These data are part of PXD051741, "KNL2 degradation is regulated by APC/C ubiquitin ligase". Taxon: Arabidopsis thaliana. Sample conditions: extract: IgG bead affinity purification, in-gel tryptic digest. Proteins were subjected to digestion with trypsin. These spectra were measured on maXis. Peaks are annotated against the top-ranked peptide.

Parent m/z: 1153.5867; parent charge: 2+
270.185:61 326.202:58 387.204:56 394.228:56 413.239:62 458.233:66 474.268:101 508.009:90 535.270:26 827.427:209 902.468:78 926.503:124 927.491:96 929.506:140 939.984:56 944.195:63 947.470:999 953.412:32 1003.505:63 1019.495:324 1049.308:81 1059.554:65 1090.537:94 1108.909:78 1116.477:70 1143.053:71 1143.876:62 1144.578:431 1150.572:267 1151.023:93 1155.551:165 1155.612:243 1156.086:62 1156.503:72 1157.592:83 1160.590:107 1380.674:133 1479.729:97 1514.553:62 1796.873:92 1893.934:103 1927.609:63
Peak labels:
y4 474.268
y10 1059.554
y11 1160.590
y13 1380.674
y14 1479.729
y17 1796.873
y18 1893.934
y18 2+ 947.470
y20 2+ 1019.495
b4 413.239
b8 827.427
b9 926.503
precursor-H2O 2+ 1144.578
Candidate: (+42.01)-LIGSPPGYVGYTEGGQLTEAVR
Posterior probability: 40%
Other possibilities: something unlisted, probability 60%